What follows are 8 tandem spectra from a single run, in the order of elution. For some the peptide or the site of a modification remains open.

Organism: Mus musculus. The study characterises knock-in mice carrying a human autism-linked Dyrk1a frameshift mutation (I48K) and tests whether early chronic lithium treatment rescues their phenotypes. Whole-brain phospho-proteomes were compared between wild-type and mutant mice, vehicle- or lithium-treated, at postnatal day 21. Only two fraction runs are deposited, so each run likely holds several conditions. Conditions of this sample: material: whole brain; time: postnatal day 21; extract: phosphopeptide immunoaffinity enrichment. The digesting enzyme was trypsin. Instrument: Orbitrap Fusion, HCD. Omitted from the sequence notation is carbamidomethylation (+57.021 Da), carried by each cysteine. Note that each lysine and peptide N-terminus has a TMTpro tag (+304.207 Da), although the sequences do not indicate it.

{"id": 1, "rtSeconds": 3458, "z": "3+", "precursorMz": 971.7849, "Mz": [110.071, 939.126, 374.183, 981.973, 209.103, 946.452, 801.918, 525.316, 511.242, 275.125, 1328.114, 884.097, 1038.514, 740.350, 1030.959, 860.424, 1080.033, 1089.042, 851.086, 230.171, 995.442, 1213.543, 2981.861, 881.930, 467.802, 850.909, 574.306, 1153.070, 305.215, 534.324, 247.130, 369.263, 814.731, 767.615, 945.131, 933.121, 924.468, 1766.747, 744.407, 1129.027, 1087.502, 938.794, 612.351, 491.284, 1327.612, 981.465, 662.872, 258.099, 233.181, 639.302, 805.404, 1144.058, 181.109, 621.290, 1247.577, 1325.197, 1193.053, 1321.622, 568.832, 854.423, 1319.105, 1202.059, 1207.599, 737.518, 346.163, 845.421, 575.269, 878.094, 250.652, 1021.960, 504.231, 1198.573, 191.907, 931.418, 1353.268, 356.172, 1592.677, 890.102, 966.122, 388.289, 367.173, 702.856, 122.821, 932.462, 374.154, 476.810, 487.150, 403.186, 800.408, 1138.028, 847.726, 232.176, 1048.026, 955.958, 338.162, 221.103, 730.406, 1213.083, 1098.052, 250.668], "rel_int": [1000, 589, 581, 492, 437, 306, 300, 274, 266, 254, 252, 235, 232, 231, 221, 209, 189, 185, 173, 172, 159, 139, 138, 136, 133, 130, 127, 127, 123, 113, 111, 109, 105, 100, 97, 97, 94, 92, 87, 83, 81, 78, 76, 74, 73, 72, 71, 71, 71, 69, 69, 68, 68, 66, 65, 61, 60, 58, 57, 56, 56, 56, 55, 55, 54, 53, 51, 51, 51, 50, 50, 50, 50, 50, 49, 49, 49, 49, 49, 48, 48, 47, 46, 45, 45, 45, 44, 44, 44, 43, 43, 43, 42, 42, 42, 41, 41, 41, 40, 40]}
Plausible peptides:
* KQS[Phospho]DSSTYDCEAITQHHAF (prob. 99%)
Formula: C109[13C]14H188N29[15N]4O44PS
Precursor neutral mass: 2912.333 Da
Identified fragments: 374.183 y3, 511.242 y4, 639.302 y5, 740.350 y6, 924.468 y8, 1213.543 y10, 1592.677 y13, 1766.747 y15, 737.518 b1, 369.263 b1 2+, 574.306 b4 2+, 850.909 b9 2+, 995.442 b11 2+, 1030.959 b12 2+, 1087.502 b13 2+, 1138.028 b14 2+, 1202.059 b15 2+, 356.172 y3-H2O, 467.802 b3-H3PO4 2+, 525.316 b4-H3PO4 2+, 568.832 b5-H3PO4 2+, 612.351 b6-H3PO4 2+, 662.872 b7-H3PO4 2+, 702.856 b7-H2O 2+, 744.407 b8-H3PO4 2+, 801.918 b9-H3PO4 2+, 881.930 b10-H3PO4 2+, 946.452 b11-H3PO4 2+, 981.973 b12-H3PO4 2+, 1021.960 b12-H2O 2+, 1038.514 b13-H3PO4 2+, 1089.042 b14-H3PO4 2+, 1129.027 b14-H2O 2+, 1153.070 b15-H3PO4 2+, 1193.053 b15-H2O 2+, 939.126 p-H3PO4 3+, 181.109 HA-CO internal, 209.103 HA internal, 247.130 HH-CO internal, 275.125 HH internal, 346.163 HHA internal, 367.173 TQH internal, 403.186 QHH internal, 504.231 TQHH internal, 110.071 immonium H, 305.215 tag ion

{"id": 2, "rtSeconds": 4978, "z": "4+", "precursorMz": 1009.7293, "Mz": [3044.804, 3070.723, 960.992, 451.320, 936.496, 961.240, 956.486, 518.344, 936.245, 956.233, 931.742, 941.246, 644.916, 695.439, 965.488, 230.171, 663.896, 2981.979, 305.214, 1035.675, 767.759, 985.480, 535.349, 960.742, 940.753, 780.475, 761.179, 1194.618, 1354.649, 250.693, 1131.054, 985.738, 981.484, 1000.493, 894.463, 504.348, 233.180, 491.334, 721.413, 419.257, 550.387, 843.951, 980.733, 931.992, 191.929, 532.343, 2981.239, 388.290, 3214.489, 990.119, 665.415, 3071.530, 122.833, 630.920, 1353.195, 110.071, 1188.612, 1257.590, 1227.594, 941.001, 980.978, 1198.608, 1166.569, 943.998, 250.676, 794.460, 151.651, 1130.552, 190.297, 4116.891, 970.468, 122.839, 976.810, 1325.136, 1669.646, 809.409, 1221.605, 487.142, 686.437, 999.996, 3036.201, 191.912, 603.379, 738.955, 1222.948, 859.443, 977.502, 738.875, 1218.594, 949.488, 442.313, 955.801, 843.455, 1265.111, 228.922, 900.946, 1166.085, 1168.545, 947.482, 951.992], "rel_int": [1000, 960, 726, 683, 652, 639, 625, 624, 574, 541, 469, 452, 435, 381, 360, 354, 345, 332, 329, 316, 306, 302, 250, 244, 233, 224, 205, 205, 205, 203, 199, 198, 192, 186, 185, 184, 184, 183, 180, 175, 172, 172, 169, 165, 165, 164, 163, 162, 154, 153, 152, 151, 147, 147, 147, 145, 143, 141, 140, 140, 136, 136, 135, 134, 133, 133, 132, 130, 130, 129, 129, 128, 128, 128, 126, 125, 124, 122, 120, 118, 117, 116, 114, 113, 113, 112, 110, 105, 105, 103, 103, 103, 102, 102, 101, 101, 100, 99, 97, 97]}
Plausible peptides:
* NLAKPGVTST[Phospho]S[Phospho]DS[Phospho]EDEDDQEGEKK (prob. 80%)
* NLAKPGVTS[Phospho]TS[Phospho]DS[Phospho]EDEDDQEGEKK (prob. 10%)
The doubt is over which residue is modified.
Precursor neutral mass: 4034.888 Da
Identified fragments, assuming the first: 451.320 y1, 442.313 y2 2+, 535.349 y4 2+, 663.896 y6 2+, 721.413 y7 2+, 843.455 y9 2+, 900.946 y10 2+, 965.488 y11 2+, 419.257 b1, 532.343 b2, 603.379 b3, 1035.675 b4, 518.344 b4 2+, 644.916 b7 2+, 695.439 b8 2+, 738.955 b9 2+, 970.468 b12 2+, 956.486 y11-H2O 2+, 999.996 y12-H3PO4 2+, 686.437 b8-H2O 2+, 780.475 b10-H3PO4 2+, 504.348 a2, 305.214 tag ion, 843.951 y9 2+ isotope, 1000.493 y12-H3PO4 2+ isotope

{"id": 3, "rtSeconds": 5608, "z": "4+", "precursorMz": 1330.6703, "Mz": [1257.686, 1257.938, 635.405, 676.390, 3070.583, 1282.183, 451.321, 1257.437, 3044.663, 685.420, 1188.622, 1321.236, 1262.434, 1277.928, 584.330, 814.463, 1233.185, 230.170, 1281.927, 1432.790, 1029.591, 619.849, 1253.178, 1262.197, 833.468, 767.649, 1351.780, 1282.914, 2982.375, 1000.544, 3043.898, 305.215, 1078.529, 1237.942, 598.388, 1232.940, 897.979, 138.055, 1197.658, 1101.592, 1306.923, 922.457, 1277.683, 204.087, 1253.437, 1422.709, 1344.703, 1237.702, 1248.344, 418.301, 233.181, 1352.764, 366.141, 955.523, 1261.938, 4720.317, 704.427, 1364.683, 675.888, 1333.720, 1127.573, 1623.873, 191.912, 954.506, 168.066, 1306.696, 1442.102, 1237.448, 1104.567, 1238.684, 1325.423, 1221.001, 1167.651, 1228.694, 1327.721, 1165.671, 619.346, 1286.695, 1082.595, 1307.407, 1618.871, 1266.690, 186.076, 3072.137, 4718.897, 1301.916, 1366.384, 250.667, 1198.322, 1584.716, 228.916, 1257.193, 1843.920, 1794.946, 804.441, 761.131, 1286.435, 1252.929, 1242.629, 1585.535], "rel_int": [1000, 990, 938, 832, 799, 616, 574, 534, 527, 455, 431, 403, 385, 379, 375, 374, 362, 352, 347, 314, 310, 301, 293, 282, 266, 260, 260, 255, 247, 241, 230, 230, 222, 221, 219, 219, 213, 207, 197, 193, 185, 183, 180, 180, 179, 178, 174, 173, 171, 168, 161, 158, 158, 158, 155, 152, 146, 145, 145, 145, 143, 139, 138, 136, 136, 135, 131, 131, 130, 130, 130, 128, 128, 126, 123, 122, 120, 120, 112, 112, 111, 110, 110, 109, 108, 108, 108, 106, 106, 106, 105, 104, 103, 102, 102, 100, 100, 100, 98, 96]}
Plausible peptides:
* LEQEQEGEKDIATEKPGS[Phospho]PVKST[Phospho]PAS[Phospho]PVQS[Phospho]PSK (prob. 35%)
* LEQEQEGEKDIATEKPGS[Phospho]PVKS[Phospho]TPAS[Phospho]PVQS[Phospho]PSK (prob. 20%)
* LEQEQEGEKDIATEKPGS[Phospho]PVKS[Phospho]T[Phospho]PASPVQS[Phospho]PSK (prob. 15%)
* LEQEQEGEKDIATEKPGS[Phospho]PVKS[Phospho]T[Phospho]PAS[Phospho]PVQSPSK (prob. 10%)
The doubt is over which residue is modified.
Precursor neutral mass: 5318.652 Da
Identified fragments, assuming the first: 451.321 y1, 635.405 y3, 418.301 b1, 804.441 b4, 1794.946 b10, 897.979 b10 2+, 954.506 b11 2+, 1321.236 b15 2+, 1197.658 b21 3+, 704.427 y4-H3PO4, 1432.790 b18-H3PO4 2+, 305.215 tag ion

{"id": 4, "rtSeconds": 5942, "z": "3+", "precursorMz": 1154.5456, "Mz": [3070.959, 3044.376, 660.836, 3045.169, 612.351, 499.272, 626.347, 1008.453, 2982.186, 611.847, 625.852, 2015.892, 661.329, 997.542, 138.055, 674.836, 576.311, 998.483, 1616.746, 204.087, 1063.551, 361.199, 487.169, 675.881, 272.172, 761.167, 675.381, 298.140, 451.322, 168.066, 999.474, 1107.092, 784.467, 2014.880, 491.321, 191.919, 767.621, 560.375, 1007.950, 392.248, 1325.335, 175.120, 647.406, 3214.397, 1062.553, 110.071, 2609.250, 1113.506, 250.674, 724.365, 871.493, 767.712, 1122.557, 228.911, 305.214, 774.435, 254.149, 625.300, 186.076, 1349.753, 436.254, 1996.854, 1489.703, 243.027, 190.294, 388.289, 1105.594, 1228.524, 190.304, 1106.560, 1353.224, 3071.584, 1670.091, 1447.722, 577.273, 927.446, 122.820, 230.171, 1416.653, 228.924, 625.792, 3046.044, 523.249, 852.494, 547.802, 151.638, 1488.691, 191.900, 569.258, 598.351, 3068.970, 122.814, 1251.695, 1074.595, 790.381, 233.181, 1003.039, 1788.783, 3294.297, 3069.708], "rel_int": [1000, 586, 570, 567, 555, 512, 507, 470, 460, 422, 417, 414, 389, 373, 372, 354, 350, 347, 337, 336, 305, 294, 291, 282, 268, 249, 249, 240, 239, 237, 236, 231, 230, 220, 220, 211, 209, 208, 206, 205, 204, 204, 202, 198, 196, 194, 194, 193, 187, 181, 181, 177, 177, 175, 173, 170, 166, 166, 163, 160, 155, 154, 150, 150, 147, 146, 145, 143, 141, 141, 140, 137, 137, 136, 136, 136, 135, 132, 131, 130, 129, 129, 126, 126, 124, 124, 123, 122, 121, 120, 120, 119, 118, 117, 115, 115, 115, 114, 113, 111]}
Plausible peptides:
* AALSHSGS[Phospho]PGVVPEGN[Deamidated]GAFLDDAHNVSEWR (prob. 90%)
Formula: C141[13C]7H223N40[15N]2O52P
Precursor neutral mass: 3460.615 Da
Identified fragments: 175.120 y1, 361.199 y2, 577.273 y4, 790.381 y6, 927.446 y7, 998.483 y8, 1113.506 y9, 1228.524 y10, 1488.691 y12, 1616.746 y14, 1788.783 y16, 2014.880 y18, 1007.950 y18 2+, 560.375 b3, 647.406 b4, 784.467 b5, 871.493 b6, 436.254 b6 2+, 625.300 b10 2+, 674.836 b11 2+, 1447.722 b12, 724.365 b12 2+, 1996.854 y18-H2O, 997.542 b8-H3PO4, 499.272 b8-H3PO4 2+, 547.802 b9-H3PO4 2+, 576.311 b10-H3PO4 2+, 625.852 b11-H3PO4 2+, 1349.753 b12-H3PO4, 675.381 b12-H3PO4 2+, 254.149 PGV internal, 110.071 immonium H, 305.214 tag ion, 675.881 b12-H3PO4 2+ isotope, 1008.453 y18 2+ isotope, 1489.703 y12 isotope, 2015.892 y18 isotope

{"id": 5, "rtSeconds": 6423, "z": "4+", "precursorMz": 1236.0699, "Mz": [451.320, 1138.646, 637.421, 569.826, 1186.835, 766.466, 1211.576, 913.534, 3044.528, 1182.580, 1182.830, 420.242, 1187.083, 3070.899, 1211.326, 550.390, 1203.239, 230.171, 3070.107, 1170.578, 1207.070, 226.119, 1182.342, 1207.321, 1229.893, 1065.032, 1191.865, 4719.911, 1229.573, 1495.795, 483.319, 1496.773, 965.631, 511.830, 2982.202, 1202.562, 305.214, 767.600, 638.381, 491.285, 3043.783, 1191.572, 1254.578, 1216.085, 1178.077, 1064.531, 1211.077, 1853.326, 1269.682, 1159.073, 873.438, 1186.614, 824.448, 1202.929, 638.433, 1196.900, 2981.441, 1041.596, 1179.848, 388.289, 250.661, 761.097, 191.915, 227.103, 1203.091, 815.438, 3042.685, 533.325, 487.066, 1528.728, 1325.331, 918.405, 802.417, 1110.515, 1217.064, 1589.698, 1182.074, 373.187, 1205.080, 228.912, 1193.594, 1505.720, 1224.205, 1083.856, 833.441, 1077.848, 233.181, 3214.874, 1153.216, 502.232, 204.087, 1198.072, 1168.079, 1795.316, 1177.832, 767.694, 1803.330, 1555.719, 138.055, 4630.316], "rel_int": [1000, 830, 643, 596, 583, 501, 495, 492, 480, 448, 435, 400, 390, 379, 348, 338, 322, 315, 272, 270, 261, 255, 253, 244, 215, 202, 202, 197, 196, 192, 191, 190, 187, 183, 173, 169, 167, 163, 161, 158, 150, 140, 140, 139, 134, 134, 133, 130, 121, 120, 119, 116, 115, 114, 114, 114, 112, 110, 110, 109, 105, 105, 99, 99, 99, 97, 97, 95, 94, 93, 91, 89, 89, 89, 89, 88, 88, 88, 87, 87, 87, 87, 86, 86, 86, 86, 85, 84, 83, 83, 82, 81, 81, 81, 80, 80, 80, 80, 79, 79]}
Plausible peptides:
* DLKGPSS[Phospho]QEDESGGLEDS[Phospho]PDRGACSTPEMPQFESVK via the M+2 peak (prob. 55%)
* DLKGPS[Phospho]SQEDESGGLEDS[Phospho]PDRGACSTPEMPQFESVK via the M+2 peak (prob. 35%)
The doubt is over which residue is modified.
Precursor neutral mass: 4940.250 Da (M+2 peak)
Identified fragments, assuming the first: 451.320 y1, 550.390 y2, 637.421 y3, 766.466 y4, 913.534 y5, 1041.596 y6, 1138.646 y7, 569.826 y7 2+, 1269.682 y8, 1495.795 y10, 1064.531 y16 2+, 1170.578 y18 2+, 420.242 b1, 533.325 b2, 965.631 b3, 483.319 b3 2+, 511.830 b4 2+, 873.438 b10 2+, 1217.064 b17 2+, 1224.205 b28 3+, 1205.080 y19-H3PO4 2+, 638.381 b7-H3PO4 2+, 824.448 b10-H3PO4 2+, 1168.079 b17-H3PO4 2+, 1211.077 p-H3PO4 4+, 373.187 PQF internal, 502.232 PQFE internal, 305.214 tag ion, 1065.032 y16 2+ isotope, 1211.326 p-H3PO4 4+ isotope, 1211.576 p-H3PO4 4+ 2nd isotope

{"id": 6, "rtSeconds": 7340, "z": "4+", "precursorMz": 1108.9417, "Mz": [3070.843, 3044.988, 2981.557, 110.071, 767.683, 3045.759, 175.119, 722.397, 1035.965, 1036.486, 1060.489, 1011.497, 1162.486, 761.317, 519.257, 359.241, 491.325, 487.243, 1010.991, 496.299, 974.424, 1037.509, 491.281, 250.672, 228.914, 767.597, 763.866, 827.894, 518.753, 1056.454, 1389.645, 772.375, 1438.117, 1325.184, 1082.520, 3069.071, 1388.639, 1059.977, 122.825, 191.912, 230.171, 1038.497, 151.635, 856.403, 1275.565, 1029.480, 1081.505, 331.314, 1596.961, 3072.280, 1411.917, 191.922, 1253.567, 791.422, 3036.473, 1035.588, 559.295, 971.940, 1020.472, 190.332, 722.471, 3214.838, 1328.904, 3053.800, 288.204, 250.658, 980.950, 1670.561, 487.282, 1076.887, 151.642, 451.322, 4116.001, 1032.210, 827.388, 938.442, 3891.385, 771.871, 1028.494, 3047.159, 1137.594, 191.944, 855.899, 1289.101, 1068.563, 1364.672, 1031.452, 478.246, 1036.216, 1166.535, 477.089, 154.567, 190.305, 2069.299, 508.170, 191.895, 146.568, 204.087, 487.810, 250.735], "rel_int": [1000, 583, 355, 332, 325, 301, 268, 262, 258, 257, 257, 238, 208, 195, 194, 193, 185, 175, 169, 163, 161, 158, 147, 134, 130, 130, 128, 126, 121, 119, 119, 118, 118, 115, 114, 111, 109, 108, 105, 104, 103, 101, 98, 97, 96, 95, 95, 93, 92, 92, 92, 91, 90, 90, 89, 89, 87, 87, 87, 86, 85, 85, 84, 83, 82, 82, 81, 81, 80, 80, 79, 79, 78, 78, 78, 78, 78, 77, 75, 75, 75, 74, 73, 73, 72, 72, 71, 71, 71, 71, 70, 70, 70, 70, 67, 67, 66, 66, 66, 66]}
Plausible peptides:
* SGYCSDMGILHQGYSLS[Phospho]TGS[Phospho]DADSDTEGGMS[Phospho]PEHAIR (prob. 40%)
* SGYCSDMGILHQGYSLST[Phospho]GS[Phospho]DADSDTEGGMS[Phospho]PEHAIR (prob. 30%)
* SGYCSDMGILHQGYSLS[Phospho]T[Phospho]GSDADSDTEGGMS[Phospho]PEHAIR (prob. 20%)
The doubt is over which residue is modified.
Precursor neutral mass: 4431.738 Da
Identified fragments, assuming the first: 175.119 y1, 288.204 y2, 359.241 y3, 496.299 y4, 722.397 y6, 974.424 b6, 1162.486 b8, 1275.565 b9, 1388.639 b10, 827.388 b12 2+, 855.899 b13 2+, 980.950 b15 2+, 791.422 y7-H3PO4, 518.753 y10-H3PO4 2+, 971.940 b15-H2O 2+, 1028.494 b16-H2O 2+, 3072.280 b26-H3PO4, 110.071 immonium H, 827.894 b12 2+ isotope, 856.403 b13 2+ isotope, 1389.645 b10 isotope

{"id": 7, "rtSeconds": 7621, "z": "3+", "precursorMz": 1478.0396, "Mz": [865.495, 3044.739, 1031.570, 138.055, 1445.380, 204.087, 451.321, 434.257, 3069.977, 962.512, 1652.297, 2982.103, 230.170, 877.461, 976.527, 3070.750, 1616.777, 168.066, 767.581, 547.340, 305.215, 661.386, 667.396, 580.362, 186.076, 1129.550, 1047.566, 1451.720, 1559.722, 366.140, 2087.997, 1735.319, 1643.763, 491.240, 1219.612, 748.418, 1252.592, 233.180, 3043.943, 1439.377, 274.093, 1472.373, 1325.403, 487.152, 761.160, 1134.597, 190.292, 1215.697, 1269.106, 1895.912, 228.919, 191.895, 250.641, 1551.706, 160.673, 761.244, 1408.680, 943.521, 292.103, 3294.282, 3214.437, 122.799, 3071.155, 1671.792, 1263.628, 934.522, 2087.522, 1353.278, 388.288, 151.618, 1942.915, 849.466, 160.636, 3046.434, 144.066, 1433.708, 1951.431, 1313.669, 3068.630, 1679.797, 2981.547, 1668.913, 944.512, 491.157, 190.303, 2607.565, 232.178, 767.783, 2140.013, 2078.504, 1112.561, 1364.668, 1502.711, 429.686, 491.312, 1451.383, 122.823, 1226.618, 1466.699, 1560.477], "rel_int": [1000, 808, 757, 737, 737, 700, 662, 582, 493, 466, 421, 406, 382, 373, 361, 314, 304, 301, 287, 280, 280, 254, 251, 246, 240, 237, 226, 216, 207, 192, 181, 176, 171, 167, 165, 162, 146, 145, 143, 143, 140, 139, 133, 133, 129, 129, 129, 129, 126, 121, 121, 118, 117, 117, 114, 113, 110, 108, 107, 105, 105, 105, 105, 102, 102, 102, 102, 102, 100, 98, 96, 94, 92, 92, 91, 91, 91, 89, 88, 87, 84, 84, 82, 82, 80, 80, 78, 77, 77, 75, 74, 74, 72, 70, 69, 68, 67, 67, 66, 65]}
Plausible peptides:
* ELNSEVASETESTVDSEFSRPQFEDLAPS[Phospho]PTSEK via the M+1 peak (prob. 90%)
Formula: C174[13C]14H295N42[15N]4O74P
Precursor neutral mass: 4431.097 Da (M+1 peak)
Identified fragments: 451.321 y1, 580.362 y2, 667.396 y3, 865.495 y5, 1129.550 y7, 1313.669 y9, 434.257 b1, 547.340 b2, 661.386 b3, 748.418 b4, 877.461 b5, 976.527 b6, 1047.566 b7, 1134.597 b8, 1263.628 b9, 1895.912 b15, 1559.722 b25 2+, 934.522 y6-H3PO4, 1031.570 y7-H3PO4, 1215.697 y9-H3PO4, 1219.612 y19-H3PO4 2+, 849.466 a5, 305.215 tag ion

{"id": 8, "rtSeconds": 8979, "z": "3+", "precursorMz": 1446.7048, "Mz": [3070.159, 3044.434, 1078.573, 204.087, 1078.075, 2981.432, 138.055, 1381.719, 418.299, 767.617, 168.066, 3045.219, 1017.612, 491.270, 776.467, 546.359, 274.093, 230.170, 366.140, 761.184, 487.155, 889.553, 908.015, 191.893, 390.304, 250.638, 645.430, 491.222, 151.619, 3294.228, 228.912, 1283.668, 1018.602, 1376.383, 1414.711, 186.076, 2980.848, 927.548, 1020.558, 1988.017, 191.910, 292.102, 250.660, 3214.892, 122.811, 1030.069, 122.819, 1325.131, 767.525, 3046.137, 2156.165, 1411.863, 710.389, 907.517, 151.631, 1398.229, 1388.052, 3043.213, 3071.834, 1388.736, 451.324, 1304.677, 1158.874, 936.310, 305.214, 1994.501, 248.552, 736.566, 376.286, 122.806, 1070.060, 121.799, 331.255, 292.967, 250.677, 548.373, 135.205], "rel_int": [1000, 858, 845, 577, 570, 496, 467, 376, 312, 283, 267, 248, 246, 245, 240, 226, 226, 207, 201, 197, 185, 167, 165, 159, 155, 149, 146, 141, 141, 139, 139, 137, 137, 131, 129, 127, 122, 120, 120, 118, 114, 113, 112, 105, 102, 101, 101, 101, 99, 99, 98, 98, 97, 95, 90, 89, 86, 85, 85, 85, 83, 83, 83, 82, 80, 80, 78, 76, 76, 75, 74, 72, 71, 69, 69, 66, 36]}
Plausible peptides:
* LQVMIQPSEDIVRPEN[Deamidated]GPEQPQAGS[Phospho]S[Phospho]ASKEAYI (prob. 90%)
Formula: C169[13C]14H297N43[15N]4O67P2S
Precursor neutral mass: 4337.093 Da
Identified fragments: 927.548 y5, 418.299 b1, 546.359 b2, 645.430 b3, 776.467 b4, 889.553 b5, 1017.612 b6, 907.517 b13 2+, 1020.558 b15 2+, 1078.075 b16 2+, 1283.668 b20 2+, 390.304 a1, 305.214 tag ion, 908.015 b13 2+ isotope, 1078.573 b16 2+ isotope